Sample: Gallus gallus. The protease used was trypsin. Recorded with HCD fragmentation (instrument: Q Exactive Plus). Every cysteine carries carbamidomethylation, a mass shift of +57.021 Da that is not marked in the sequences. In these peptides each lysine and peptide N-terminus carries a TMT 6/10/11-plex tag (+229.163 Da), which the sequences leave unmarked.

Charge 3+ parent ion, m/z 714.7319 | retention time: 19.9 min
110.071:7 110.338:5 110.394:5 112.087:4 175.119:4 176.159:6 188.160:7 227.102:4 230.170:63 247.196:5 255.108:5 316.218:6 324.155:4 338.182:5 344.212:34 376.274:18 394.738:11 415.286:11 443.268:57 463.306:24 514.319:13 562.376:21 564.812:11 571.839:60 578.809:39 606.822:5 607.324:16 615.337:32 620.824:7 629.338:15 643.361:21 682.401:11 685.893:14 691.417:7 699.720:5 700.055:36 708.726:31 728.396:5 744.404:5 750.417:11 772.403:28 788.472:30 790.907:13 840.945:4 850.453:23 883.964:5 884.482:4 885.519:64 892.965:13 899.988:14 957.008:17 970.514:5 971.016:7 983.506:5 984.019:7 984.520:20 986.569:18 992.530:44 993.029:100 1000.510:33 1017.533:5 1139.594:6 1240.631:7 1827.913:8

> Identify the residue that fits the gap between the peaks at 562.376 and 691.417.
Gap: 129.041 | Match: glutamate (E) | Residue mass: 129.043

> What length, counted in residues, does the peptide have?
Peptide length = 15 residues.

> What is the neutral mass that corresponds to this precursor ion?
The expression (m/z − 1.00728) × 3 evaluates to 2141.174 Da.

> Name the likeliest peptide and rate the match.
NVAEELDRTPPEVSK
Assignment confidence: very strong

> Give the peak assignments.
imm. R-NH3 at 112.087, internal-PE at 227.102, intact tag at 230.170, a1 at 316.218, internal-PPE at 324.155, b1 at 344.212, y1 at 376.274, y5(2+) at 394.738, a2 at 415.286, y6(2+) at 443.268, y2 at 463.306, b3 at 514.319, y3 at 562.376, y8(2+) at 571.839, b8(2+) at 578.809, b9-NH3(2+) at 620.824, b9(2+) at 629.338, b4 at 643.361, y10(2+) at 685.893, y4 at 691.417, prec-H2O(3+) at 708.726, a5 at 744.404, y11(2+) at 750.417, b5 at 772.403, y5 at 788.472, b12(2+) at 790.907, y13(2+) at 850.453, b14(2+) at 883.964, y6 at 885.519, y14(2+) at 899.988, y7 at 986.569, b7 at 1000.510, b8-NH3 at 1139.594, b9-NH3 at 1240.631

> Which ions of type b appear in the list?
b1, b3, b4, b5, b7, b8, b9, b12 and b14.

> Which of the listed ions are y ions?
y1, y2, y3, y4, y5, y6, y7, y8, y10, y11, y13 and y14.